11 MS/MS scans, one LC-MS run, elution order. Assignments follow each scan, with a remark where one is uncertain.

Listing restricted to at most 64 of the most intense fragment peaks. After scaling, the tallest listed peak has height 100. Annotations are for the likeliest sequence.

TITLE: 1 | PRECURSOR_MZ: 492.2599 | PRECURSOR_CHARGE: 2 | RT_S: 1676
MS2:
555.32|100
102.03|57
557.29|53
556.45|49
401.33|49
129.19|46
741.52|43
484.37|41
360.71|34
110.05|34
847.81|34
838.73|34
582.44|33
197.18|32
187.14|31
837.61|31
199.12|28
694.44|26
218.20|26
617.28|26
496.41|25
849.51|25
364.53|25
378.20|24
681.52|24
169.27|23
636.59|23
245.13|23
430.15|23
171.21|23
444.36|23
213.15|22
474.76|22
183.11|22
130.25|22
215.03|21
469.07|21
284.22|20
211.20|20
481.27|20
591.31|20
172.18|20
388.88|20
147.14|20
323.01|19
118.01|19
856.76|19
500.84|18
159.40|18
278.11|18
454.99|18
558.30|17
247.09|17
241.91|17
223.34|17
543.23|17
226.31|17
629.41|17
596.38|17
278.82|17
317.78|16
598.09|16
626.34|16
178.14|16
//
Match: unidentified

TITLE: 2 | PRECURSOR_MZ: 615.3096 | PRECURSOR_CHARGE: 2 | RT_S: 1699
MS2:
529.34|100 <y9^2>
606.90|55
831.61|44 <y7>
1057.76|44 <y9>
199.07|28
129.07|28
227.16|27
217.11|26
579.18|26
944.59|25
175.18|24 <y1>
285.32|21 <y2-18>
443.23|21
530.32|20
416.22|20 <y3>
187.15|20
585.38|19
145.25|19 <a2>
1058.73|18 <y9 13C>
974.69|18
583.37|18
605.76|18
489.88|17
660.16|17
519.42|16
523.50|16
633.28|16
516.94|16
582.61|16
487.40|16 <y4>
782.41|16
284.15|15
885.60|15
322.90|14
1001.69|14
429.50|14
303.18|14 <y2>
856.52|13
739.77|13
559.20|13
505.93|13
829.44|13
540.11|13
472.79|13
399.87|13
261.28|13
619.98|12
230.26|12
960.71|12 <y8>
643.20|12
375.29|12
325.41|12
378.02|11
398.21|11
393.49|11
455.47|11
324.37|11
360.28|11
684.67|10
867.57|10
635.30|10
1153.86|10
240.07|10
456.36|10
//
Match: ATPESEQALQR [good]
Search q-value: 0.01
Order not fixed by the main ion series: A1-T2, S5-Q7

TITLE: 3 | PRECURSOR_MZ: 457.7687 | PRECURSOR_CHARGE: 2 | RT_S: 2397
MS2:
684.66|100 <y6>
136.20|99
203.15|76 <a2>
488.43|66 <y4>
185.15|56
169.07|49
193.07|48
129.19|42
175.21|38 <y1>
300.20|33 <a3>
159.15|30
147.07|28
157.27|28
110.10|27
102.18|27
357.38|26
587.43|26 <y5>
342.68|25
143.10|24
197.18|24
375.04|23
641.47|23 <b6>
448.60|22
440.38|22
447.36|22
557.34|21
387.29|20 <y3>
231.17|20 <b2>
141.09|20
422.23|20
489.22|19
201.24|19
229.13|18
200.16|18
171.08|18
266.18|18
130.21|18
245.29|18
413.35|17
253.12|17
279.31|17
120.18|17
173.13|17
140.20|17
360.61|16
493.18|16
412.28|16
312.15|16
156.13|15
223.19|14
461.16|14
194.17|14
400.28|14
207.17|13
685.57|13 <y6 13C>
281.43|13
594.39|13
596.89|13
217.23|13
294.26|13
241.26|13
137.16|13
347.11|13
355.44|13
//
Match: TEPVTLVR [good]
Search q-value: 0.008
Protein: DUF4139 domain-containing protein (DR_0969, Q9RVQ3)
Location: 97-104
Organism: Deinococcus radiodurans
Order not fixed by the main ion series: T1-E2

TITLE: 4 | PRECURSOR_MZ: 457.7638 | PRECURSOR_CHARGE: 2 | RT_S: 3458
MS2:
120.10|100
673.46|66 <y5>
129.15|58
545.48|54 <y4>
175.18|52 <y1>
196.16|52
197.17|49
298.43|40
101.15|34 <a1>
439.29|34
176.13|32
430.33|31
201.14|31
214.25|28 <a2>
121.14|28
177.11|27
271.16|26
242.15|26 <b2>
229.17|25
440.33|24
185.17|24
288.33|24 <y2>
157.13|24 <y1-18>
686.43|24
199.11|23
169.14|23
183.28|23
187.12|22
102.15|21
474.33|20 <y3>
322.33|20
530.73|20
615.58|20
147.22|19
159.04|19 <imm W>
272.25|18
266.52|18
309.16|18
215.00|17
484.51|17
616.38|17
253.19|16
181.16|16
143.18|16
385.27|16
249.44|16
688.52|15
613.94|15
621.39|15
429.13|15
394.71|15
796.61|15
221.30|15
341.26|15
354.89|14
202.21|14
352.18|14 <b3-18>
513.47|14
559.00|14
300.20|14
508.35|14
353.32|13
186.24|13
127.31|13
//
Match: QIQAWLR [good]
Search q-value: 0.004
Order not fixed by the main ion series: Q1-I2

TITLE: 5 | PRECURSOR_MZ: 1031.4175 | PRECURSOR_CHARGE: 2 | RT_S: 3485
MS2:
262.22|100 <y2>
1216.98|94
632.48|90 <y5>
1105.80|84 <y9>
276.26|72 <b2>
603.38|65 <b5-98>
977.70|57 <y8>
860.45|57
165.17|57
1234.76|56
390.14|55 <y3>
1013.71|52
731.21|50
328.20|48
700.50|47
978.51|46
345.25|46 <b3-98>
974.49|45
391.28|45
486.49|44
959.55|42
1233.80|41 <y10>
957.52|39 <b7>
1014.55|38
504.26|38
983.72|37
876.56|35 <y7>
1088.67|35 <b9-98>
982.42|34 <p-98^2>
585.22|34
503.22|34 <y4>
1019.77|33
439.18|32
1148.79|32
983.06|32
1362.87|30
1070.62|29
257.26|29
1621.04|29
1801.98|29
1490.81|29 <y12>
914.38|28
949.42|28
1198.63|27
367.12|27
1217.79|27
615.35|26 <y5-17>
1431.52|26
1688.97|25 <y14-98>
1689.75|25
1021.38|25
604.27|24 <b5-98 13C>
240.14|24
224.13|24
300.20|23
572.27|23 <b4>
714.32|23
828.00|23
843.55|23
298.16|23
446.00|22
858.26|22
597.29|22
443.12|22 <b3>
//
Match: FQS(ph)EEQQQTEDELQDK [firm]
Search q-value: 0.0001
Protein: Beta-casein (CSN2, P02666)
Location: 48-63
Organism: Bos taurus
Order not fixed by the main ion series: F1-Q2, E5-Q6, E10-D11, D15-K16

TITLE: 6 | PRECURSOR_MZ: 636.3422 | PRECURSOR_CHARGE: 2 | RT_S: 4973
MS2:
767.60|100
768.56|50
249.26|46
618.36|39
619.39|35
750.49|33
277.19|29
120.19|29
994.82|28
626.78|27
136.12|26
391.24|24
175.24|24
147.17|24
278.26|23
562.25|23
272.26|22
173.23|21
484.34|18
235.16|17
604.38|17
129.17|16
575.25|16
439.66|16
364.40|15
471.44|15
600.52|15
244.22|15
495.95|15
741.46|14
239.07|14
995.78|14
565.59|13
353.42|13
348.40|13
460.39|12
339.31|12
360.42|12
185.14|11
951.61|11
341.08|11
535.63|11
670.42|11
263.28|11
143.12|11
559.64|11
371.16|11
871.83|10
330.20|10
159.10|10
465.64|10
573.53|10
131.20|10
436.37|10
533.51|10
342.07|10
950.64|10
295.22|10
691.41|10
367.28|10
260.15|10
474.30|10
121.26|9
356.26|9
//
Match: unidentified

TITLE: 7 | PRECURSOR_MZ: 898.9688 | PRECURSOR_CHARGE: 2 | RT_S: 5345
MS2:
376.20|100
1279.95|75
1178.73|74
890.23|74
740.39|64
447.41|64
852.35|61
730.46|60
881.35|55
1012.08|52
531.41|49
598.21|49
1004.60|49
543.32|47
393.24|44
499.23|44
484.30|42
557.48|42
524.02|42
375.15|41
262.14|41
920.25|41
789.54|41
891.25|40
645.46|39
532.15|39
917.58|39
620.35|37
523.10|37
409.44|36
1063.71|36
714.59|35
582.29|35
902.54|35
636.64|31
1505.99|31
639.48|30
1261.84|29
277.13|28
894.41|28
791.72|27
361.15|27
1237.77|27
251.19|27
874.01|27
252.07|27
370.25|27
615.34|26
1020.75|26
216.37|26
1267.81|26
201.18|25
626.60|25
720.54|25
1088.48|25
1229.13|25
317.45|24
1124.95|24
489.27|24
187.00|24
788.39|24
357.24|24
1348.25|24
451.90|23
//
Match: no reliable match

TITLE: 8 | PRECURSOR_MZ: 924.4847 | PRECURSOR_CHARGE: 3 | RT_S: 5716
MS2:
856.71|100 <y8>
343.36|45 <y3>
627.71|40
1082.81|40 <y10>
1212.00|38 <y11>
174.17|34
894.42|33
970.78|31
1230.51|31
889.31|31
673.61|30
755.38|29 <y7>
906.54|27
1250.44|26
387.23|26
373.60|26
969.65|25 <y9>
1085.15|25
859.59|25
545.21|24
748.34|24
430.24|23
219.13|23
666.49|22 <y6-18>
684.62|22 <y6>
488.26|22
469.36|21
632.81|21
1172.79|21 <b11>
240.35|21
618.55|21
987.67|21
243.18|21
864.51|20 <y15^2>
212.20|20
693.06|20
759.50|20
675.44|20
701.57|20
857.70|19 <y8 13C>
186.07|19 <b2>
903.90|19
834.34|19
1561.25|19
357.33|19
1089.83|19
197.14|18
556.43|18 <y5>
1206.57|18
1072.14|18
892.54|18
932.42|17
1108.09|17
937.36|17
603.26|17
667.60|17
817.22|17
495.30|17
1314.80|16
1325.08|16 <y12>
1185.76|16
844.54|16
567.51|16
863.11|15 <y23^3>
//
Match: GQKPGEGYNIQQM(ox)LEILTAQNVPVK [firm]
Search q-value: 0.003
Order not fixed by the main ion series: G1-Q2, K3-I10, Q12-M13, N21-V22, P23-K25

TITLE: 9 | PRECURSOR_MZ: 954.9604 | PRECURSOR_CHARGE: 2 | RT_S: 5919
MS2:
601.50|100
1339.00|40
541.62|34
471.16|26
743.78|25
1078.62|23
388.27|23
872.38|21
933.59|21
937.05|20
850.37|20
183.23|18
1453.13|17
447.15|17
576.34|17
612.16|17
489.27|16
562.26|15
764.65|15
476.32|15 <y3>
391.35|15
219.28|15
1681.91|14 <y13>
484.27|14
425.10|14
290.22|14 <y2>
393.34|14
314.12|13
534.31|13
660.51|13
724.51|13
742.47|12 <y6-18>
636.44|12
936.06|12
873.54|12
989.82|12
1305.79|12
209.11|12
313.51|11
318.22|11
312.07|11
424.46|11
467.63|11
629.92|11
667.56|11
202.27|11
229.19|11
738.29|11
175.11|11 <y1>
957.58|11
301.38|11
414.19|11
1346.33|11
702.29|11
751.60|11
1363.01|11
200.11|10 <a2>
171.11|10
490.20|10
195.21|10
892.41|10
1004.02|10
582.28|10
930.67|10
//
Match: NLDM(ox)DFQRLGARWDR [tentative]

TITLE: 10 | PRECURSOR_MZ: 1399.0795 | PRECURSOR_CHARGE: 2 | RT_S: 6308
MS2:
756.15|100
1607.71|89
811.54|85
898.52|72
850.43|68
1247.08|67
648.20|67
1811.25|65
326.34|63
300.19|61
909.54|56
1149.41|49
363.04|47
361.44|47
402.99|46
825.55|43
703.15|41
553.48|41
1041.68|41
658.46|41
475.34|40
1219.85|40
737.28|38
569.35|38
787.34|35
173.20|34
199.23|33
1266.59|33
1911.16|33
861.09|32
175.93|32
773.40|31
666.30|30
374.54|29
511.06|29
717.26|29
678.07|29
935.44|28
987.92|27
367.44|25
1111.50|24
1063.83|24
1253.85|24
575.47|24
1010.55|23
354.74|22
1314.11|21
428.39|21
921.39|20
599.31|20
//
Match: none found

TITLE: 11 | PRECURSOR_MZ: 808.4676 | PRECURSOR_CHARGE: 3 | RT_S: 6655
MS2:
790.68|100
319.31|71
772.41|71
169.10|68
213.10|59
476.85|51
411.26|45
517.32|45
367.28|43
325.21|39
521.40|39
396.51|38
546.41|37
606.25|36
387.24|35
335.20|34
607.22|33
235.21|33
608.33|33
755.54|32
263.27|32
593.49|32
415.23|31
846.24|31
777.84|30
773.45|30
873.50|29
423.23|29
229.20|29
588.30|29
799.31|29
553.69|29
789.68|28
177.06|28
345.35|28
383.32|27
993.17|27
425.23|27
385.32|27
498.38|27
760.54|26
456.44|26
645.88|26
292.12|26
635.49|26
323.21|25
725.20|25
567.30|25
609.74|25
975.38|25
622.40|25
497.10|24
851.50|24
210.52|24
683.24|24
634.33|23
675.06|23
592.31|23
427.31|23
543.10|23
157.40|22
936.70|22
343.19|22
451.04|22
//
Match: not identified

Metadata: The protease used was trypsin. Acquired with HCD fragmentation. Fragments were measured at unit resolution, so match them within 0.5 m/z.